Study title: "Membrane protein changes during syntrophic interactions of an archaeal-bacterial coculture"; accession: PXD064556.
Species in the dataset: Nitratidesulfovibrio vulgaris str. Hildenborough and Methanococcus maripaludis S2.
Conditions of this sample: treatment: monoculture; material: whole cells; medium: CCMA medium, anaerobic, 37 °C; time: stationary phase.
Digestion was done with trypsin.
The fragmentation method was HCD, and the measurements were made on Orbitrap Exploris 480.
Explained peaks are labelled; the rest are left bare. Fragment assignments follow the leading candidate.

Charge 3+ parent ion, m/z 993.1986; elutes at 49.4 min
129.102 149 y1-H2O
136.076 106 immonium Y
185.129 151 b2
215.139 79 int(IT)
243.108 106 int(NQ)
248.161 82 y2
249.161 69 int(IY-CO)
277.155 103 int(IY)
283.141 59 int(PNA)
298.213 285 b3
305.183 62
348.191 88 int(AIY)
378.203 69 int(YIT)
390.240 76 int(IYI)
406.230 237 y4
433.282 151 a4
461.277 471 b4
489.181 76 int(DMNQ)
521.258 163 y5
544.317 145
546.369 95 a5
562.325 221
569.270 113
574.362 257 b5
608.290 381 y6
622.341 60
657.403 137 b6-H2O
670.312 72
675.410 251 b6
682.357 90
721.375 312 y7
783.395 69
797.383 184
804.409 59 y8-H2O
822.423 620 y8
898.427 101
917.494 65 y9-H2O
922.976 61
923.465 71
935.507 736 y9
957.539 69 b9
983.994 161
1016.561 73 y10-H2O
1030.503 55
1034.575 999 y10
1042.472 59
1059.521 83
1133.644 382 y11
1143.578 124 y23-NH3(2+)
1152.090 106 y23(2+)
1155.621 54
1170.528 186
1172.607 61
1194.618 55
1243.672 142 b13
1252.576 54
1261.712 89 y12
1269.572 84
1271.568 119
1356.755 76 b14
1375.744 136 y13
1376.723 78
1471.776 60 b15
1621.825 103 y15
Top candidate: LAIYITPNAGSAAIDMNQVVLTLSDGTTK
Match probability: 99%
Molecular formula: C130H217N33O44S; Monoisotopic mass: 2976.5478 Da; Precursor error: +8.8 ppm; Intensity explained: 77%; Cleavages seen: 20 of 28; Source protein: Flagellin (flaB2, Q6LWP2); Residues: 82-110; Stretches of unproven order: L1-A2, P7-A9, G10-A13, G26-T27, T28-K29